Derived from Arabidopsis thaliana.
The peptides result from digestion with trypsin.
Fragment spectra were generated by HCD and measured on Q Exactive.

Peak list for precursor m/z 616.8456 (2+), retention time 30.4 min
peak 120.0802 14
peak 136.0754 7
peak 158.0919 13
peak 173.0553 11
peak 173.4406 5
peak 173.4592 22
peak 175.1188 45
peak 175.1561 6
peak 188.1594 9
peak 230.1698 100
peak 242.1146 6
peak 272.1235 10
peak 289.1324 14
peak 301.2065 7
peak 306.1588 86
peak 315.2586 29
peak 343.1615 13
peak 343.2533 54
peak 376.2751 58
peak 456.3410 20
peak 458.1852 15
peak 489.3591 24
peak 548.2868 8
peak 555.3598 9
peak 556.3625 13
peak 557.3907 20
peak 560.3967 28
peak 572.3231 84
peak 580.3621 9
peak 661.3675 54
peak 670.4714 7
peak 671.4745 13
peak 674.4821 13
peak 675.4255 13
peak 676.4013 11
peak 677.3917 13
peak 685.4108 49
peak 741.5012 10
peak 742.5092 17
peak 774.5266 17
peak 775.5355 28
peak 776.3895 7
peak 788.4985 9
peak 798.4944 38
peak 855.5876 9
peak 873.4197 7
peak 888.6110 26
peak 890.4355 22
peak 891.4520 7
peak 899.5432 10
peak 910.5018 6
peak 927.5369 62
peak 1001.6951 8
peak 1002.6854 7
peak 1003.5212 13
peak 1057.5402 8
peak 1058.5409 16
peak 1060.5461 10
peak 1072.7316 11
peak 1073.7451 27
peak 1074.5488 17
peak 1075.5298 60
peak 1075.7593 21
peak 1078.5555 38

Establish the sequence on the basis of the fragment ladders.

A precursor at m/z 616.8456 with charge 2+ means a neutral mass of 1231.677 Da.

Reading the y ions from the C-terminus, with water plus a proton (19.018) as the start:
y1 175.1188: +156.1010 = R
y2 306.1588: +131.0400 = M
y4 548.2868: +242.1280 = possibly E + L/I (order not shown)
y5 661.3675: +113.0807 = L/I
y6 776.3895: +115.0220 = D
y7 890.4355: +114.0460 = N
What is left from the last y ion to MH+: 342.25 = L/I with the terminal +229.16

b series, N-terminal end first, starting from the mass of a proton (1.007):
b1 343.2533: +342.2460 = L/I with the terminal +229.16
b3 572.3231: +229.0698 = possibly D + N (order not shown)
b4 685.4108: +113.0877 = L/I
b5 798.4944: +113.0836 = L/I
b6 927.5369: +129.0425 = E
MH+ - H2O - last b ion: 287.14 = possibly M + R, or T + W (order not shown)

The match is the peptide (tmt)-LNDILEMR. Its calculated mass is 1231.680 Da. The masses do not tell L from I, so that choice is not read from the ladders.

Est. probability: 99%
Assigned peaks:
m/z 175.1188: y1 +R
m/z 306.1588: y2 +M
m/z 548.2868: y4 +LE
m/z 661.3675: y5 +I
m/z 776.3895: y6 +D
m/z 890.4355: y7 +N
m/z 343.2533: b1 +(tmt)-L
m/z 572.3231: b3 +ND
m/z 685.4108: b4 +I
m/z 798.4944: b5 +L
m/z 927.5369: b6 +E
m/z 158.0919: y1-NH3
m/z 289.1324: y2-NH3
m/z 873.4197: y7-NH3
m/z 910.5018: b6-NH3
m/z 315.2586: a1
m/z 899.5432: a6
m/z 343.1615: internal NDI
m/z 230.1698: tag ion